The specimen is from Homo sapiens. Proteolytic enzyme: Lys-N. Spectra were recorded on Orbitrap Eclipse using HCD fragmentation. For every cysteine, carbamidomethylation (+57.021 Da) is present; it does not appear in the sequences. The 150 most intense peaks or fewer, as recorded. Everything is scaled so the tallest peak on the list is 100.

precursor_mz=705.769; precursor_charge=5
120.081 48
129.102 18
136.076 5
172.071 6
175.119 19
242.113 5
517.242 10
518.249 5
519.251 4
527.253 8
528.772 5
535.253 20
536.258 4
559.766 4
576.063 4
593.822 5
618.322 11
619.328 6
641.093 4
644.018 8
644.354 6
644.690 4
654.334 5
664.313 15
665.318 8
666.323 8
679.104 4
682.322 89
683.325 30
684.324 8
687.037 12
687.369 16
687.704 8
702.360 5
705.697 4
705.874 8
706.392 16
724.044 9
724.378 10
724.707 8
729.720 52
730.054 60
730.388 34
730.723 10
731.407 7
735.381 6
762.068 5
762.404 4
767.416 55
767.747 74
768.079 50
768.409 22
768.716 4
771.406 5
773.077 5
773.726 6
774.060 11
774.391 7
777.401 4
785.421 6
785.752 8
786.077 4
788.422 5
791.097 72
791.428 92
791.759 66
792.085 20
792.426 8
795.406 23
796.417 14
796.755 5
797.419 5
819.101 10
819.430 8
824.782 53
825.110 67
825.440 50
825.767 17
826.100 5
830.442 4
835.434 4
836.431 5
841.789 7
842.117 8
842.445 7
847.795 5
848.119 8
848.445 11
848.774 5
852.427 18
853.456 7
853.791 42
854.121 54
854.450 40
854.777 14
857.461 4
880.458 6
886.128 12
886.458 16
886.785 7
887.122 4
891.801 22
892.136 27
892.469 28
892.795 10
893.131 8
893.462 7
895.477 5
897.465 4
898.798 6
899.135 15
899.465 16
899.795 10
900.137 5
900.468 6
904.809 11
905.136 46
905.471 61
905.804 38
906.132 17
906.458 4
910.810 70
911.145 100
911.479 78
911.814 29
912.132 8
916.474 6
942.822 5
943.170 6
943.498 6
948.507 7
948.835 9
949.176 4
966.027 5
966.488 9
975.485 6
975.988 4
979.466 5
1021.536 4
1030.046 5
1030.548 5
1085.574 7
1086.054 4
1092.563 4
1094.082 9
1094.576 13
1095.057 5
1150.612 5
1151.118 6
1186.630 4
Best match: KM(diox)AATFIGNSTAIQELFKRISEQFTAMFRR (prob. 85%)
Mods: dioxidation on M2; Formula: C156H250N44O45S2; Theoretical neutral mass: 3523.8068 Da; Backbone bonds with an ion: 14 of 29; Protein match: Tubulin beta-4A chain (TUBB4A, P04350); Position in protein: 362-391; Species: Homo sapiens; Precursor neutral mass: 3523.809 Da; Order not shown by the fragments: K1-T5, L16-K18, R19-E22, Q23-R29
Labelled peaks: y23+++ M+1 at 911.145; y19+++ M+1 at 791.428; b6 at 682.322; y23+++ M+2 at 911.479; y18+++ M+1 at 767.747; y19+++ at 791.097; y23+++ at 910.810; y20+++ M+1 at 825.110; y19+++ M+2 at 791.759; y17+++ M+1 at 730.054; y18+++ at 767.416; y21+++ M+1 at 854.121; y20+++ at 824.782; y17+++ at 729.720; y18+++ M+2 at 768.079; y20+++ M+2 at 825.440; imm F at 120.081; y21+++ at 853.791; y21+++ M+2 at 854.450; y17+++ M+2 at 730.388; b6 M+1 at 683.325; y23+++ M+3 at 911.814; y22+++ M+2 at 892.469; y22+++ M+1 at 892.136; b7 at 795.406; y18+++ M+3 at 768.409; y22+++ at 891.801; b5 at 535.253; y1 at 175.119; b8 at 852.427; y20+++ M+3 at 825.767; y16+++ M+1 at 687.369; b6-H2O at 664.313; b7 M+1 at 796.417; y21+++ M+3 at 854.777; y17++ M+1 at 1094.576; y16+++ at 687.037; y17+++ M+3 at 730.723; b5-H2O at 517.242; y17++ at 1094.082; y24+++ M+1 at 948.835; y16+++ M+2 at 687.704; y15+++ at 644.018; b6 M+2 at 684.324; b10++ at 527.253; b6-H2O M+1 at 665.318; y17-NH3++ at 1085.574; y24+++ at 948.507; y15+++ M+1 at 644.354; internal GN at 172.071; y18++ M+1 at 1151.118; y16++ M+1 at 1030.548; y16++ at 1030.046; b5-H2O M+1 at 518.249; y12++ at 771.406; precursor-NH3^5 at 702.360; y18++ at 1150.612; b7 M+2 at 797.419; y8++ at 528.772; b7-H2O at 777.401; y16-NH3++ at 1021.536; y15+++ M+2 at 644.690; y24+++ M+2 at 949.176; b5 M+1 at 536.258